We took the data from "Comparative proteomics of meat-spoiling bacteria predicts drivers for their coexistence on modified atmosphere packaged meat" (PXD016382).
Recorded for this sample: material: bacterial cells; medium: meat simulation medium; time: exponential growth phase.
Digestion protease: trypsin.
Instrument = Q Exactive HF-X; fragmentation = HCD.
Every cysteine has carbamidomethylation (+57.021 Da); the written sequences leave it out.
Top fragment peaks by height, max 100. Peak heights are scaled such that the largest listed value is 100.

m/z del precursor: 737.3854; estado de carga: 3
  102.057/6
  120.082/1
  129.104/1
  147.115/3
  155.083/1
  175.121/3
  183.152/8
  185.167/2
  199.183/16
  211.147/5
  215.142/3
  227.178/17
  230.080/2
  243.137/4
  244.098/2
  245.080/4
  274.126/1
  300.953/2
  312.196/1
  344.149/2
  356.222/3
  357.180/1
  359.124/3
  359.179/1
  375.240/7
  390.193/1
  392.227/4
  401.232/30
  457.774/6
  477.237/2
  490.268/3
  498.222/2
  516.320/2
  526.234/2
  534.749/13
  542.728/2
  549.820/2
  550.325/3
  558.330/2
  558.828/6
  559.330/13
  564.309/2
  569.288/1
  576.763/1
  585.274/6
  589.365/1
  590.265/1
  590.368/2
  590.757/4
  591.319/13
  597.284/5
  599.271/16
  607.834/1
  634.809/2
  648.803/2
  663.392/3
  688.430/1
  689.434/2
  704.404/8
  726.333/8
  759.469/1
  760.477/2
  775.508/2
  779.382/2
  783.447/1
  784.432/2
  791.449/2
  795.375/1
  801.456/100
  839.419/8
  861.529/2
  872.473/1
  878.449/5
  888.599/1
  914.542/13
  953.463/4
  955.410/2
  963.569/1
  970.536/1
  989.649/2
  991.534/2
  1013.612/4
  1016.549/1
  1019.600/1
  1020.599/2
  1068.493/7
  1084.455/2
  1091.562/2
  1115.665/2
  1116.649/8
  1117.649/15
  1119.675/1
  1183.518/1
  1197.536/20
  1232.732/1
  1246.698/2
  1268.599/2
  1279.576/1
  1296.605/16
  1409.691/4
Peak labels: 801.456 y7, 401.232 y7^2+, 1197.536 b10, 1296.605 b11, 599.271 b10^2+, 914.542 y8, 534.749 b9^2+, 591.319 y5, 839.419 b7, 183.152 internal IP-CO, 726.333 b6, 704.404 y6, 375.240 y3, 1068.493 b9, 102.057 Imm-E, 457.774 y8^2+, 211.147 internal IP, 597.284 b5, 392.227 y7-H2O^2+, 243.137 internal EI, 245.080 internal DE, 1409.691 b12, 1013.612 y9, 953.463 b8, 590.757 b10-NH3^2+, 175.121 y1, 215.142 internal LT, 490.268 y4, 359.124 internal NDE, 648.803 b11^2+, 498.222 b4, 477.237 b8^2+, 230.080 internal ND, 526.234 b9-NH3^2+, 784.432 y7-NH3, 344.149 internal DEV, 1279.576 b11-NH3, 274.126 b2, 783.447 y7-H2O, 357.180 internal EIN, 590.265 b10-H2O^2+, 312.196 internal PLT
Top hit: ICSHVEINDEVIPLTDSLR (prob. 0.99)
Mods: only the fixed ones | Share of listed intensity explained: 67% | Bonds covered: 15 of 18 | Protein: Magnesium-transporting ATPase, P-type 1 (mgtA, A0A5F0MDN8) | Species: Carnobacterium divergens | Order taken from the database: I1-C2, S3-H4, S17-L18
Looks chimeric with: LLEPGTTAVTELVK, charge 2, m/z 735.93; its peaks: 147.115 y1, 227.178 b2, 356.222 b3, 589.365 y5, 688.430 y6, 759.469 y7